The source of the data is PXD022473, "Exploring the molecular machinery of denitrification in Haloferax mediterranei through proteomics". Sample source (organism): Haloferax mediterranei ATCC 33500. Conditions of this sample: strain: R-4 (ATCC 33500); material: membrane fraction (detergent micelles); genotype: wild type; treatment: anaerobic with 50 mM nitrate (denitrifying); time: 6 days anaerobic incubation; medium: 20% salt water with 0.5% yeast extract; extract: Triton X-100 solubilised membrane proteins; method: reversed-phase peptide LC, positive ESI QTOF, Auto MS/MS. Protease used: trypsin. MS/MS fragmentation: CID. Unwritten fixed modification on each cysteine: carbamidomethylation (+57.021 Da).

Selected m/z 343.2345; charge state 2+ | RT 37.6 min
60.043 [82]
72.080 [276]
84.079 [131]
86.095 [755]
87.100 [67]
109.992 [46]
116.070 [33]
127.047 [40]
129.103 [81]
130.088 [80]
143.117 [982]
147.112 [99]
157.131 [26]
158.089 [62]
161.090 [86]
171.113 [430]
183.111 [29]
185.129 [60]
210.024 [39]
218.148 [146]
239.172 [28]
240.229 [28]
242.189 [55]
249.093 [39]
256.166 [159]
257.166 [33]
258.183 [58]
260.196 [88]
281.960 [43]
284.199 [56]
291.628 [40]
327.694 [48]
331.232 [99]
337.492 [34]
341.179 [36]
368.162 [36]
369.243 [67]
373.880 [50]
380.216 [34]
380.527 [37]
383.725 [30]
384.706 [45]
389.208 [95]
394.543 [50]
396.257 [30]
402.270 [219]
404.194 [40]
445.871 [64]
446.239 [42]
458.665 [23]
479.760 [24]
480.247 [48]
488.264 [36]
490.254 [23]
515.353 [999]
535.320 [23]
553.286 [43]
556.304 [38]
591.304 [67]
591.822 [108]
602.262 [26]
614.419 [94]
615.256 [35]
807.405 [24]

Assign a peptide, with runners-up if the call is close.
AVIAALK
Chance of being right: 99%

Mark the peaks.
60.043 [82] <unassigned>
72.080 [276] <immonium V>
84.079 [131] <immonium K-NH3>
86.095 [755] <immonium L/I>
87.100 [67] <immonium L/I iso1>
109.992 [46] <unassigned>
116.070 [33] <unassigned>
127.047 [40] <unassigned>
129.103 [81] <y1-H2O>
130.088 [80] <y1-NH3>
143.117 [982] <a2>
147.112 [99] <y1>
157.131 [26] <unassigned>
158.089 [62] <unassigned>
161.090 [86] <unassigned>
171.113 [430] <b2>
183.111 [29] <unassigned>
185.129 [60] <int. IA>
210.024 [39] <unassigned>
218.148 [146] <unassigned>
239.172 [28] <unassigned>
240.229 [28] <unassigned>
242.189 [55] <unassigned>
249.093 [39] <unassigned>
256.166 [159] <int. IAA>
257.166 [33] <unassigned>
258.183 [58] <y5²⁺>
260.196 [88] <y2>
281.960 [43] <unassigned>
284.199 [56] <b3>
291.628 [40] <unassigned>
327.694 [48] <unassigned>
331.232 [99] <y3>
337.492 [34] <unassigned>
341.179 [36] <unassigned>
368.162 [36] <unassigned>
369.243 [67] <unassigned>
373.880 [50] <unassigned>
380.216 [34] <unassigned>
380.527 [37] <unassigned>
383.725 [30] <unassigned>
384.706 [45] <unassigned>
389.208 [95] <unassigned>
394.543 [50] <unassigned>
396.257 [30] <unassigned>
402.270 [219] <y4>
404.194 [40] <unassigned>
445.871 [64] <unassigned>
446.239 [42] <unassigned>
458.665 [23] <unassigned>
479.760 [24] <unassigned>
480.247 [48] <unassigned>
488.264 [36] <unassigned>
490.254 [23] <unassigned>
515.353 [999] <y5>
535.320 [23] <unassigned>
553.286 [43] <unassigned>
556.304 [38] <unassigned>
591.304 [67] <unassigned>
591.822 [108] <unassigned>
602.262 [26] <unassigned>
614.419 [94] <y6>
615.256 [35] <unassigned>
807.405 [24] <unassigned>

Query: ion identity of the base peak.
The peak at m/z 515.353 is y5: the last 5 residues (IAALK), charge 1+.

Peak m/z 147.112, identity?
m/z 147.112 is labelled y1, which refers to the last residue (K), charge 1+.